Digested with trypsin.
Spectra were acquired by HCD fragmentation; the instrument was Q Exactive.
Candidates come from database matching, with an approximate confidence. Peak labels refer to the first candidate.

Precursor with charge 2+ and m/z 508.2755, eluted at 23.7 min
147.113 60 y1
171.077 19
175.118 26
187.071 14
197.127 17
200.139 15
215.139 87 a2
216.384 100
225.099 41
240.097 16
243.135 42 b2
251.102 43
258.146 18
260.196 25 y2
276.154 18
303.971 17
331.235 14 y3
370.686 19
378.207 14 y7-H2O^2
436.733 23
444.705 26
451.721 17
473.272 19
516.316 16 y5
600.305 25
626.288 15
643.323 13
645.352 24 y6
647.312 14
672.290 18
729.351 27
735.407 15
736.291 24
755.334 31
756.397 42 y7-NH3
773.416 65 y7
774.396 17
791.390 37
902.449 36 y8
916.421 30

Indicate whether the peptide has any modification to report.
No, nothing to report.

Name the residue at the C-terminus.
The residue is lysine (K).

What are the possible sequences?
LEQENAALK
Estimated confidence: 99%

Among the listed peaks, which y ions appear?
y1, y2, y3, y5, y6, y7 and y8.

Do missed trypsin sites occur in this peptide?
No.